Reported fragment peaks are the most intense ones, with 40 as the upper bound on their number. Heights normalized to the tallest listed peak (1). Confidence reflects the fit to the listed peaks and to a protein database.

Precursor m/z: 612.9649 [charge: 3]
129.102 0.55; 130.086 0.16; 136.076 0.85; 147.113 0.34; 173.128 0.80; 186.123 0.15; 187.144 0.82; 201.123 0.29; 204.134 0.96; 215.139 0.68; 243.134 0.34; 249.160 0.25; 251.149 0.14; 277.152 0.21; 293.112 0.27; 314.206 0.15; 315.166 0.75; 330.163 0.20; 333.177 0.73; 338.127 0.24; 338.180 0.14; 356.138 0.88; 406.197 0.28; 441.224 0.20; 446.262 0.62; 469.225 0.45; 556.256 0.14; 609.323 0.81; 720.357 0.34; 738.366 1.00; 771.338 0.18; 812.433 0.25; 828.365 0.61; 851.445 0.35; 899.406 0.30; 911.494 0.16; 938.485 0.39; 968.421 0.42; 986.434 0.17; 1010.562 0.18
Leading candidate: MSHISTGGGASLEYLEGK
Reliability: almost certain
Close rivals: none in contention
Theoretical neutral mass: 1835.8724 Da; Precursor mass error: +0.3 ppm; Intensity explained: 91%; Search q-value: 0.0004; Precursor neutral mass: 1835.873 Da
Fragment annotation: 738.366 (y6); 204.134 (y2); 356.138 (b3); 136.076 (immonium Y); 609.323 (y5); 173.128 (internal IS-CO); 315.166 (y3-H2O); 333.177 (y3); 215.139 (internal LE-CO); 446.262 (y4); 828.365 (b9); 129.102 (y1-H2O); 469.225 (b4); 968.421 (b11-H2O); 938.485 (y8); 851.445 (y7); 243.134 (internal LE); 720.357 (y6-H2O); 147.113 (y1); 899.406 (b10); 201.123 (internal IS); 406.197 (internal LEY); 293.112 (internal EY); 249.160 (internal YL-CO); 338.127 (b3-H2O); 277.152 (internal YL); 441.224 (a4); 330.163 (internal SLE); 771.338 (b8); 986.434 (b11); 130.086 (y1-NH3); 186.123 (y2-H2O); 556.256 (b5); 338.180 (internal SHI); 251.149 (internal HI)

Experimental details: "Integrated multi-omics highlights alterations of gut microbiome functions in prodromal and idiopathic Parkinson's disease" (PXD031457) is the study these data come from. Conditions of this sample: organism: human gut metagenome; material: feces. Digestion enzyme: trypsin. Measurements were performed with Q Exactive HF as the instrument.